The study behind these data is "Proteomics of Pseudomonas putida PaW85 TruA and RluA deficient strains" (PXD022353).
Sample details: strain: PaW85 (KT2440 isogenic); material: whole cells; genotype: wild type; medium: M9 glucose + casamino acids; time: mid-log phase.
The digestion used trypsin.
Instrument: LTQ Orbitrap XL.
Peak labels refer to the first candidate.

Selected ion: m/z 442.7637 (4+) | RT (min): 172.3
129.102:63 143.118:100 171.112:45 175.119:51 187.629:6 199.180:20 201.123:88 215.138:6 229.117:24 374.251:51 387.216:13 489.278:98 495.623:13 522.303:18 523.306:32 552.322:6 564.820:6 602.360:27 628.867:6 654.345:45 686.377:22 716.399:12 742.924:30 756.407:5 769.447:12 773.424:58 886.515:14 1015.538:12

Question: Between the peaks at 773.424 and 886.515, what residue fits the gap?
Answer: They sit 113.091 apart, and that matches leucine or isoleucine (L/I) (residue mass 113.084).

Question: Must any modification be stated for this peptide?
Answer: No modifications to list.

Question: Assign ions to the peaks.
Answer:
175.119,y(1) +R
374.251,y(3) +AK
187.629,y(3)^2
489.278,y(4) +D
602.360,y(5) +L
716.399,y(6) +N
773.424,y(7) +G
387.216,y(7)^2
886.515,y(8) +L
1015.538,y(9) +E
564.820,y(10)^2 +L
628.867,y(11)^2 +K
686.377,y(12)^2 +D
742.924,y(13)^2 +L
495.623,y(13)^3
552.322,y(15)^3 +GL
171.112,b(2) +LG
756.407,y(7)-NH3
143.118,a(2)
201.123,LD-CO internal
229.117,LD internal

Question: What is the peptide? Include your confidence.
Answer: LGLLDKLELGNLDAKR
Reliability: near certain, 99%